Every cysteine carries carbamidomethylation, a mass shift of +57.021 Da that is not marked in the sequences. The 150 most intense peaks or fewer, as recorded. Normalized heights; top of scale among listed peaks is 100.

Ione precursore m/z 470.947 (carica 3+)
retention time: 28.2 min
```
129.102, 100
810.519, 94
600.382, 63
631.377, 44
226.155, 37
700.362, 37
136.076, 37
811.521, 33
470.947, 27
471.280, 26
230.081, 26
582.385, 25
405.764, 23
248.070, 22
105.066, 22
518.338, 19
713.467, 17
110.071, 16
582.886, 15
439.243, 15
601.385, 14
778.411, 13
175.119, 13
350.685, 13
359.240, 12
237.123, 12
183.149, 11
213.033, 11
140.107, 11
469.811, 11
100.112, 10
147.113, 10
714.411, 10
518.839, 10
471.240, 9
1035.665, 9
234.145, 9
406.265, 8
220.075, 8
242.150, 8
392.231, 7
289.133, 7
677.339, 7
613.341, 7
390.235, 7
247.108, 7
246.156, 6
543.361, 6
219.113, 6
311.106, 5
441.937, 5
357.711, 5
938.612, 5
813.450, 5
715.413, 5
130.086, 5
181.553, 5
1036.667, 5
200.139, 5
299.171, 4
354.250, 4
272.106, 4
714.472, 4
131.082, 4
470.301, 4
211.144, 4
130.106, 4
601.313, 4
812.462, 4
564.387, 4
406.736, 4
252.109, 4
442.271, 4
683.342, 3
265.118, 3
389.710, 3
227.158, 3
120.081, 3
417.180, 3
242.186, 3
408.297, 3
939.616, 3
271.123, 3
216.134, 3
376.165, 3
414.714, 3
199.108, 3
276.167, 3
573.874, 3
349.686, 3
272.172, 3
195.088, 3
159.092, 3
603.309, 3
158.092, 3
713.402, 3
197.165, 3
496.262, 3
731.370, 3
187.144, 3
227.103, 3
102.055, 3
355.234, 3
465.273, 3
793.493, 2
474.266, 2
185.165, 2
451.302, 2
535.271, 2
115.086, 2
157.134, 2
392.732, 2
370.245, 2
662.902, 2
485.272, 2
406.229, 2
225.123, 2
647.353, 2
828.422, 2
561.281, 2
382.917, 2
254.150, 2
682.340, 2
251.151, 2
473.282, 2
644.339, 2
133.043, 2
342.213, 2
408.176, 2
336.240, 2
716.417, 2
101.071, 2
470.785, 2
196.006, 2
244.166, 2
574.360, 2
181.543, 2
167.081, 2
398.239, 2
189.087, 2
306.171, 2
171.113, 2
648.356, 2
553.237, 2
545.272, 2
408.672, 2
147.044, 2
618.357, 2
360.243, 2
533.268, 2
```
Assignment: SCKPKPIGK[+56.0262]LAR
Confidence in the match: 90%
Modified residues: propionylation on K9
Elemental formula: C62H111N19O16S
Theoretical neutral mass: 1409.8177 Da
Share of listed intensity explained: 41%
Cleavages seen: 11 of 11
Protein: C-1-tetrahydrofolate synthase, cytoplasmic (MTHFD1, P11586)
Neutral mass: 1409.819 Da
Order taken from the database: none
Interpreted peaks: 133.043 [imm C(cam)], 158.092 [y1-NH3], 175.119 [y1], 220.075 [a2], 246.156 [y2], 248.070 [b2], 342.213 [y3-NH3], 349.686 [b6(2+)], 354.250 [internal KPK], 355.234 [internal IGK[+56.0262]], 359.240 [y3], 360.243 [y3 13C], 376.165 [b3], 405.764 [y7(2+)], 406.229 [b7(2+)], 406.265 [y7(2+) 13C], 441.937 [y11(3+)], 442.271 [y11(3+) 13C], 451.302 [internal KPKP], 465.273 [prec-NH3(3+)], 470.947 [prec(3+)], 471.280 [prec(3+) 13C], 518.338 [y9(2+)], 518.839 [y9(2+) 13C], 543.361 [y4], 573.874 [y10-NH3(2+)], 582.385 [y10(2+)], 582.886 [y10(2+) 13C], 600.382 [y5], 601.313 [b5], 601.385 [y5 13C], 713.467 [y6], 714.472 [y6 13C], 793.493 [y7-NH3], 810.519 [y7], 811.521 [y7 13C], 938.612 [y8], 939.616 [y8 13C], 1035.665 [y9], 1036.667 [y9 13C]

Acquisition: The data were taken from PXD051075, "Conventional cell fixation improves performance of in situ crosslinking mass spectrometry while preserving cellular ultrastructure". Organisms in this study: Escherichia coli and Homo sapiens. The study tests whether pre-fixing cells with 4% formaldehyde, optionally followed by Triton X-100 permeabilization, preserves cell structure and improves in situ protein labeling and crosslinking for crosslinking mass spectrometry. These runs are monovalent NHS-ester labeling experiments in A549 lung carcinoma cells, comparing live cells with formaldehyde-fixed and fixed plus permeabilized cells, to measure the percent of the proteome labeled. Recorded for this sample: strain: A549; material: cells; treatment: no fixation; dose: 1 mM labeling reagent; time: 30 min labeling; medium: Ham's F-12K with 10% FBS. Proteins were cut into peptides with trypsin. Instrument: Orbitrap Eclipse (fragmentation by HCD).